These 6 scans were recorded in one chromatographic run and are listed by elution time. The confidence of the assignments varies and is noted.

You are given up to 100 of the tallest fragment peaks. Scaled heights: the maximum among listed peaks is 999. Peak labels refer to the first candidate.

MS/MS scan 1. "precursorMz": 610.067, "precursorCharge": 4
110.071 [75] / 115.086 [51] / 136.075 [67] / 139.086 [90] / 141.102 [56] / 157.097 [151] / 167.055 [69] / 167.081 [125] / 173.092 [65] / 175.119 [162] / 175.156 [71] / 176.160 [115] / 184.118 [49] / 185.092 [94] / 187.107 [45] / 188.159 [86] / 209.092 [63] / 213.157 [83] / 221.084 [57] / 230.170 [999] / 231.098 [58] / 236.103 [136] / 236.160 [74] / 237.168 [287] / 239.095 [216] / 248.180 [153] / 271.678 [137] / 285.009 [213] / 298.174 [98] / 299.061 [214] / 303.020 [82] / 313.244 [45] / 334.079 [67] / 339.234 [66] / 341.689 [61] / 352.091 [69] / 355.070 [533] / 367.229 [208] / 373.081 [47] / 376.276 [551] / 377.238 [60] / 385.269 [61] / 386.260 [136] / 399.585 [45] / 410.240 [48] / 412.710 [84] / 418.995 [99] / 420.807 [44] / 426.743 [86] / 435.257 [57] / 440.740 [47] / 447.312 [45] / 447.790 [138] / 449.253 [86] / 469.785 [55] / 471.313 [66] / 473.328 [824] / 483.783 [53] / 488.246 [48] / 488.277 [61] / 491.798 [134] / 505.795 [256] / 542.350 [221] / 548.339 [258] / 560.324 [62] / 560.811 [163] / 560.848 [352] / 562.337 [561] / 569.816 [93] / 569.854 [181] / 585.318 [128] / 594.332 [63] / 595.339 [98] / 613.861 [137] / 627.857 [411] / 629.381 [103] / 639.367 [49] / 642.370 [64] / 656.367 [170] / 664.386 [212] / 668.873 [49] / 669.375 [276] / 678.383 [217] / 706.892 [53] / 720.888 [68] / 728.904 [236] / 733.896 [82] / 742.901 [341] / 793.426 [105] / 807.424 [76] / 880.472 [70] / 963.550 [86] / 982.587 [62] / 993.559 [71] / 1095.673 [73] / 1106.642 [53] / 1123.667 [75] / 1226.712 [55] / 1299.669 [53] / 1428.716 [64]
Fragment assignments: 230.170 [intact tag]; 473.328 [y2]; 562.337 [b8++]; 376.276 [y1]; 627.857 [b9++]; 742.901 [b11++]; 237.168 [y2++]; 669.375 [b10-H2O++]; 505.795 [b7++]; 542.350 [y3-H3PO4]; 678.383 [b10++]; 271.678 [y3-H3PO4++]; 585.318 [b3-NH3]; 629.381 [y4-H3PO4]; 449.253 [b6++]; 412.710 [y5++]; 733.896 [b11-H2O++]; 807.424 [b12++]; 1123.667 [b8]; 1095.673 [a8]; 993.559 [b7-NH3]; 880.472 [b6-NH3]; 352.091 [int PSS[Phospho]]; 334.079 [int PSS[Phospho]-H2O]; 341.689 [b4-NH3++]; 1106.642 [b8-NH3]; 440.740 [b6-NH3++]
Candidates, best first:
- [TMT6plex]-SERPPTILMTEEPSS[Phospho]PK[TMT6plex]: 98%

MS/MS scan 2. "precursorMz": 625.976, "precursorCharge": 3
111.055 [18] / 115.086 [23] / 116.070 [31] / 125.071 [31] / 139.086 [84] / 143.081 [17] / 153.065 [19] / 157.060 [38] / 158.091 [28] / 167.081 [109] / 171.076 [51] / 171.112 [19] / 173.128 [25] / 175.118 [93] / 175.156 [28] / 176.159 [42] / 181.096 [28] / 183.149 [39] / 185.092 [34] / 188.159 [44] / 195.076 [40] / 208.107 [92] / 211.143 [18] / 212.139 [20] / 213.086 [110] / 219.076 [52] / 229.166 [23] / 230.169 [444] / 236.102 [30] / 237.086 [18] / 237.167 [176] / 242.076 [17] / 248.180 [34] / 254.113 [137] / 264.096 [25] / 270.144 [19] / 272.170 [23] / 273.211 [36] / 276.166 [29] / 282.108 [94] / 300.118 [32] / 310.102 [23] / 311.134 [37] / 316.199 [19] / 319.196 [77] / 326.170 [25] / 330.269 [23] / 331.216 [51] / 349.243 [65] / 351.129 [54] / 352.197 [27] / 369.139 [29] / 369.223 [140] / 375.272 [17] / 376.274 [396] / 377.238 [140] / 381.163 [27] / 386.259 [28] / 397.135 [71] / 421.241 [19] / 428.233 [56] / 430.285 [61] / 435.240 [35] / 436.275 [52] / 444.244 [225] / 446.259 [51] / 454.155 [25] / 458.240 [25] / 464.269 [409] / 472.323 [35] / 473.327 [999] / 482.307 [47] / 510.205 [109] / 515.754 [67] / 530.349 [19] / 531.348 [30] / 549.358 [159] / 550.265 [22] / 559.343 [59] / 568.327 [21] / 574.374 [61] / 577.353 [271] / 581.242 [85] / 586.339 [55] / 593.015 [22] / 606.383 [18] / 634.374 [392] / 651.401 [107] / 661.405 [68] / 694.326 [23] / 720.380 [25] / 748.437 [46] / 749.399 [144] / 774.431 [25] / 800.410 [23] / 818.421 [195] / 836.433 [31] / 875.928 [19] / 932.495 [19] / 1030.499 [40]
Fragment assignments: 473.327 [y2]; 230.169 [intact tag]; 464.269 [b2]; 376.274 [y1]; 634.374 [b4]; 577.353 [b3]; 818.421 [b6-H3PO4]; 237.167 [y2++]; 549.358 [a3]; 749.399 [b5]; 377.238 [b1]; 213.086 [int PD]; 282.108 [int PDS-H2O]; 661.405 [y4]; 349.243 [a1]; 574.374 [y3]; 559.343 [b3-H2O]; 436.275 [a2]; 446.259 [b2-H2O]; 748.437 [y5]; 1030.499 [b8-H3PO4]; 185.092 [int PD-CO]; 300.118 [int PDS]; 171.112 [int IG]; 606.383 [a4]
Candidates, best first:
- [TMT6plex]-FSIGDS[Phospho]PDSSTPK[TMT6plex]: 99%

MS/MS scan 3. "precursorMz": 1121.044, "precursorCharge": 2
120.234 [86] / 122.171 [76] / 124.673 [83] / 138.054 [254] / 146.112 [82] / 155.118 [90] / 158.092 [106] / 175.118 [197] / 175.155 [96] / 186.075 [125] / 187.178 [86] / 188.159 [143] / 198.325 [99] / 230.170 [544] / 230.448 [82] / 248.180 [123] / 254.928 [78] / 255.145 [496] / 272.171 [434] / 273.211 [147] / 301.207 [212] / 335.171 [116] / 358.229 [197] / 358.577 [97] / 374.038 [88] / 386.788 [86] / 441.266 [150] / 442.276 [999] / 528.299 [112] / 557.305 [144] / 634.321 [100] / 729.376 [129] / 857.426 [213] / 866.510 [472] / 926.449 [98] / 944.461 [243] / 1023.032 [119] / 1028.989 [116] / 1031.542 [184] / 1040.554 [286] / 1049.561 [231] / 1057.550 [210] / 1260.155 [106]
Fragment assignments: 442.276 [y4]; 230.170 [intact tag]; 255.145 [y2-NH3]; 866.510 [y8]; 272.171 [y2]; 301.207 [b1]; 358.229 [b2]; 175.118 [y1]; 441.266 [b3-CH4SO]; 273.211 [a1]; 557.305 [y5]; 158.092 [y1-NH3]
Candidates, best first:
- [TMT6plex]-AGM[Oxidation]S[Phospho]SNQSISSPVLDAVPR: 45%
- [TMT6plex]-AGM[Oxidation]SS[Phospho]NQSISSPVLDAVPR: 30%
- [TMT6plex]-AGM[Oxidation]SSNQS[Phospho]ISSPVLDAVPR: 5%

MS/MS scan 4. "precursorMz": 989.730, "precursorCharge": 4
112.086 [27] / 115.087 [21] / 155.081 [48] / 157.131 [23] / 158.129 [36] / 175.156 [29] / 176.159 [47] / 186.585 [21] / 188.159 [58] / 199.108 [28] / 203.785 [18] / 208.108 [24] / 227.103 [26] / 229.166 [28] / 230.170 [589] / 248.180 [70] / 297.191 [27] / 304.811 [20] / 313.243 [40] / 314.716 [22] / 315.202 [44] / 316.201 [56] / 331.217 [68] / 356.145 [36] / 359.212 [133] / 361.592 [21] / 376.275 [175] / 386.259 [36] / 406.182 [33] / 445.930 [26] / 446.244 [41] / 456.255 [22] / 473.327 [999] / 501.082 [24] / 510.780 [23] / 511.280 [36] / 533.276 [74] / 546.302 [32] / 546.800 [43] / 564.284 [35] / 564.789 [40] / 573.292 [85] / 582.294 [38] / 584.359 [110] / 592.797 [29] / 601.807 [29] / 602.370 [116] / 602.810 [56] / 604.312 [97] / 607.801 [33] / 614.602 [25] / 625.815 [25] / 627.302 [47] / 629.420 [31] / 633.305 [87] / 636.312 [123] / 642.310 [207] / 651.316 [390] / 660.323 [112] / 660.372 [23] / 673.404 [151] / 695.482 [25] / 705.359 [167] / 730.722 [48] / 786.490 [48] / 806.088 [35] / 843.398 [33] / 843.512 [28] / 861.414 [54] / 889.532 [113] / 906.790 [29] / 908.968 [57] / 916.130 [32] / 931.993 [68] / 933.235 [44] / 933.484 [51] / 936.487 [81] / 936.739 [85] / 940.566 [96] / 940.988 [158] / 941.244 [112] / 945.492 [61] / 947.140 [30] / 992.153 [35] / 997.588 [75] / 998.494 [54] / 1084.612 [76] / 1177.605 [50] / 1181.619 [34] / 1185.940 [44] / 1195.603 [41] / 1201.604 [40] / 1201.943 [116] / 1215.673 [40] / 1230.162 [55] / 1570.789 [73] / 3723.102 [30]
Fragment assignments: 473.327 [y2]; 230.170 [intact tag]; 376.275 [y1]; 705.359 [b5]; 673.404 [y4]; 359.212 [b1]; 602.370 [y3]; 660.323 [b11-H3PO4++]; 584.359 [y3-H2O]; 604.312 [b4]; 940.566 [y7]; 573.292 [b9-H2O++]; 1084.612 [y9]; 997.588 [y8]; 533.276 [b3]; 1570.789 [y13]; 331.217 [a1]; 861.414 [b7-H2O]; 786.490 [y5]; 446.244 [b2]; 582.294 [b9++]; 356.145 [int PEE]; 843.512 [y6]; 112.086 [R-NH3 immonium]; 625.815 [b10++]
Candidates, best first:
- [TMT6plex]-ESSATSSQRSS[Phospho]PYGT[Phospho]LK[TMT6plex]PEEMSGPGLAEPK[TMT6plex]: 35%
- [TMT6plex]-ESSATSSQRSS[Phospho]PY[Phospho]GTLK[TMT6plex]PEEMSGPGLAEPK[TMT6plex]: 25%
- [TMT6plex]-ESSATSS[Phospho]QRSS[Phospho]PYGTLK[TMT6plex]PEEMSGPGLAEPK[TMT6plex]: 10%
- [TMT6plex]-ESSATS[Phospho]SQRSS[Phospho]PYGTLK[TMT6plex]PEEMSGPGLAEPK[TMT6plex]: 10%

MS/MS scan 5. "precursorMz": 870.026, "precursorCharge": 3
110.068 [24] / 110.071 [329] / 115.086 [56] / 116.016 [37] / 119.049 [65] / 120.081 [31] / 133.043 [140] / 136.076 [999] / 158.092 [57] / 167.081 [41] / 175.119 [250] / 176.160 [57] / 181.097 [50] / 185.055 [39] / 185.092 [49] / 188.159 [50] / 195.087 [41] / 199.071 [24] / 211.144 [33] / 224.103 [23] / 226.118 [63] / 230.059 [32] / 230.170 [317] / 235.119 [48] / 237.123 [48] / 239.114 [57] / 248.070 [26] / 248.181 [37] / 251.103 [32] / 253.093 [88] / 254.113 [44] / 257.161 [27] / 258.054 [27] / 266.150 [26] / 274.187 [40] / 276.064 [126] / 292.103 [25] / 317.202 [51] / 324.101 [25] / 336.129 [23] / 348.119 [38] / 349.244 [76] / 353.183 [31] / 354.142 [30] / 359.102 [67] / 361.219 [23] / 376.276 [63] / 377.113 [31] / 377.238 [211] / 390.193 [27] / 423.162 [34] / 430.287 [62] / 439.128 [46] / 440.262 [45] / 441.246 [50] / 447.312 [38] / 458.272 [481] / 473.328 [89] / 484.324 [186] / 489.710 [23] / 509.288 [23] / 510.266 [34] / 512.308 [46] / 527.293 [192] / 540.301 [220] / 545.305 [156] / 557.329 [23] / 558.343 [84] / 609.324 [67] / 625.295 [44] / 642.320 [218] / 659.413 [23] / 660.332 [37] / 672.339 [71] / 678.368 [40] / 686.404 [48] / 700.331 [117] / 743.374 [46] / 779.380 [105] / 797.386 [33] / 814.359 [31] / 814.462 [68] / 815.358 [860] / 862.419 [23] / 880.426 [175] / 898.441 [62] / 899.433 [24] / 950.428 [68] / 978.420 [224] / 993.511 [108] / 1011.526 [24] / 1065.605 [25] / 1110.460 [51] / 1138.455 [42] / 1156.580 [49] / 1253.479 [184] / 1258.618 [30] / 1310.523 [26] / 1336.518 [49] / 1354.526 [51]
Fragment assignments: 136.076 [Y immonium]; 815.358 [b4]; 458.272 [y4]; 110.071 [H immonium]; 230.170 [intact tag]; 175.119 [y1]; 978.420 [b5]; 540.301 [b2]; 642.320 [y6-H3PO4]; 377.238 [b1]; 527.293 [y5-H3PO4]; 1253.479 [b7]; 880.426 [y8-H3PO4]; 133.043 [C(cam) immonium]; 276.064 [int C[Carbamidomethyl]D]; 700.331 [b3]; 993.511 [y9-H3PO4]; 779.380 [y7-H3PO4]; 253.093 [int HD]; 349.244 [a1]; 672.339 [a3]; 950.428 [a5]; 359.102 [int C[Carbamidomethyl]DT-H2O]; 158.092 [y1-NH3]; 239.114 [int TH]; 1354.526 [b8]; 1110.460 [a6]; 441.246 [y4-NH3]; 1336.518 [b8-H2O]; 185.092 [int PS]; 1156.580 [y10-H3PO4]; 439.128 [int YC[Carbamidomethyl]D]; 512.308 [a2]; 440.262 [y4-H2O]; 1138.455 [b6]; 167.081 [int PS-H2O]; 274.187 [y2]; 120.081 [F immonium]; 377.113 [int C[Carbamidomethyl]DT]; 354.142 [int THD]; 257.161 [y2-NH3]; 390.193 [y7-H3PO4++]; 248.070 [int C[Carbamidomethyl]D-CO]; 324.101 [int YC[Carbamidomethyl]]; 361.219 [y3]; 336.129 [int THD-H2O]; 489.710 [y8++]
Candidates, best first:
- [TMT6plex]-FYC[Carbamidomethyl]DYC[Carbamidomethyl]DTYLTHDS[Phospho]PSVR: 90%

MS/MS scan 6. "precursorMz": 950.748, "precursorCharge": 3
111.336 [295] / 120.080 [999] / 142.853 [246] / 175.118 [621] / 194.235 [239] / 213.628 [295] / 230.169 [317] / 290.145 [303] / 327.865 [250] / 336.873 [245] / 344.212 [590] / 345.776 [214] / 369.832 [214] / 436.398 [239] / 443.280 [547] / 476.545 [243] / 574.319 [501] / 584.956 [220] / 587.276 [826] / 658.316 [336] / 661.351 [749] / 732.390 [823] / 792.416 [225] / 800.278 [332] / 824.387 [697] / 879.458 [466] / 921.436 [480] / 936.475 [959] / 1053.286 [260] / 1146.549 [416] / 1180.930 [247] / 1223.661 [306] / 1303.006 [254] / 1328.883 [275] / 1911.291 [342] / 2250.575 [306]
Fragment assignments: 120.080 [F immonium]; 936.475 [b7]; 587.276 [y5]; 732.390 [b5]; 661.351 [b4]; 824.387 [y8-H3PO4]; 175.118 [y1]; 344.212 [b1]; 443.280 [b2]; 574.319 [b3]; 921.436 [y9-H3PO4]; 879.458 [b6]; 658.316 [y6]; 230.169 [intact tag]; 290.145 [y2]
Candidates, best first:
- [TMT6plex]-NVMSAFGLTDDQVS[Phospho]GPPS[Phospho]APAEDR: 75%
- [TMT6plex]-NVMSAFGLT[Phospho]DDQVSGPPS[Phospho]APAEDR: 20%

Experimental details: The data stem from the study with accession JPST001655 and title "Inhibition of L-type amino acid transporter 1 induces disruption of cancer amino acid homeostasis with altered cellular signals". Derived from Homo sapiens. Tryptic phosphopeptides enriched by Fe(III)-IMAC, TMT 10-plex labeled, mixed, high pH C18 fractionated; nano LC-MS/MS on Q Exactive, MS2-based TMT quantitation. Recorded for this sample: material: biliary tract cancer cells; strain: KKU-100; time: 30 min; extract: Fe(III)-IMAC phosphopeptide enrichment. Digestion was done with trypsin. Measured on Q Exactive.